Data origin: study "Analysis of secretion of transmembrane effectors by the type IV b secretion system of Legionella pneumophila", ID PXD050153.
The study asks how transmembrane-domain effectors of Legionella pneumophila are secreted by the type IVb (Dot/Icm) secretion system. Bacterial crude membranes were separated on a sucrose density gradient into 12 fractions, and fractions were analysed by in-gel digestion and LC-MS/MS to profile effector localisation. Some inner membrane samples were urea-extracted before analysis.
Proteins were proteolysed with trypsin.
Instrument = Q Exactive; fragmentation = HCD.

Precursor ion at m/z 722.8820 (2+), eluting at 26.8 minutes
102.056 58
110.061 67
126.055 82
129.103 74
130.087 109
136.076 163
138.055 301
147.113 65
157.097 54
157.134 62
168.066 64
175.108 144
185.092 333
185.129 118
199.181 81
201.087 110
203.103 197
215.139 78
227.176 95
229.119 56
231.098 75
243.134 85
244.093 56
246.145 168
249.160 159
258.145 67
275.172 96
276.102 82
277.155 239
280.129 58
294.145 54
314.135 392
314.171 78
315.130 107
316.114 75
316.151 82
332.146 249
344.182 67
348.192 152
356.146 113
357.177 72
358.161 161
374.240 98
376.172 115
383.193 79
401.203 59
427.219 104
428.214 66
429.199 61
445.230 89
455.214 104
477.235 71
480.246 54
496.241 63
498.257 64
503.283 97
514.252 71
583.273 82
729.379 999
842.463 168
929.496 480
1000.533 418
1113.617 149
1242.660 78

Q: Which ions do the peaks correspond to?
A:
- 147.113: y1+
- 275.172: y2+
- 374.240: y3+
- 503.283: y4+
- 729.379: y6+
- 842.463: y7+
- 929.496: y8+
- 1000.533: y9+
- 1113.617: y10+
- 1242.660: y11+
- 203.103: b2+
- 332.146: b3+
- 445.230: b4+
- 129.103: y1-H2O+
- 130.087: y1-NH3+
- 258.145: y2-NH3+
- 185.092: b2-H2O+
- 314.135: b3-H2O+
- 427.219: b4-H2O+
- 498.257: b5-H2O+
- 175.108: a2+
- 157.134: LA-CO internal
- 185.129: LA internal
- 215.139: EL-CO internal
- 229.119: EV internal
- 231.098: TE internal
- 243.134: EL internal
- 314.171: ELA internal
- 344.182: TEL internal
- 356.146: PEE internal
- 357.177: EVQ internal
- 358.161: EEV internal
- 401.203: ELAS internal
- 455.214: PEEV internal
- 583.273: PEEVQ internal
- 102.056: immonium E

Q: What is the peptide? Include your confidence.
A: TTELASLPEEVQK 0.99

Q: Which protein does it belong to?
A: NADH-quinone oxidoreductase (JBJ86_04390, A0AAN5PEI8), residues 439 to 451 (not unique: other genes encoding it, 1).

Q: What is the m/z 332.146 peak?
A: The annotation at m/z 332.146 is b3+, which stands for the first 3 residues (TTE), charge 1+.

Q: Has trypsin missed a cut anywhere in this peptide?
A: Count: 0.